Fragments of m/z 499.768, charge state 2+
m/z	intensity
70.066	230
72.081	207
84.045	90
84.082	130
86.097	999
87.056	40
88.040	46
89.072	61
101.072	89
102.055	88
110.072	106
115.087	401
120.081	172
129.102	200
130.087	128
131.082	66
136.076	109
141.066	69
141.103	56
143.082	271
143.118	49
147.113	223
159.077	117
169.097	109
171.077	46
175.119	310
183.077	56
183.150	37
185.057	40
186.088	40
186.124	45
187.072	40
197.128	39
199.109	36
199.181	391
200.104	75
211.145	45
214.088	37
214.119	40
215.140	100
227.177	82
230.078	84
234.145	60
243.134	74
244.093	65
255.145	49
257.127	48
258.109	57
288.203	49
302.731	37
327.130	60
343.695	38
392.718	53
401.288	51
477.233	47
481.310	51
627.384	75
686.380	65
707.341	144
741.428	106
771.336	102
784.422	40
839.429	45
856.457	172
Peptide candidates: {"AADNEPLLR": "99%"}
Formula: C42H71N13O15; Calculated mass: 997.5193 Da; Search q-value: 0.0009; From protein: Transmembrane GTPase fzo-1 (fzo-1, Q23424); Position in protein: 31-39; Organism: Caenorhabditis elegans; Residues whose order the peaks leave open: E5-P6
Ion assignments:
175.119  y1+
288.203  y2+
401.288  y3+
627.384  y5+
741.428  y6+
856.457  y7+
143.082  b2+
258.109  b3+
481.310  y4-NH3+
839.429  y7-NH3+
115.087  a2+
70.066  immonium P
84.045  immonium E-H2O
86.097  immonium L/I
87.056  immonium N
88.040  immonium D
102.055  immonium E

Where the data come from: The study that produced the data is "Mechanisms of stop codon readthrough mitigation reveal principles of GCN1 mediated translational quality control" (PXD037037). Species listed for the study: Caenorhabditis elegans and Homo sapiens. Digested with trypsin. The fragmentation method was HCD, and the measurements were made on Q Exactive HF.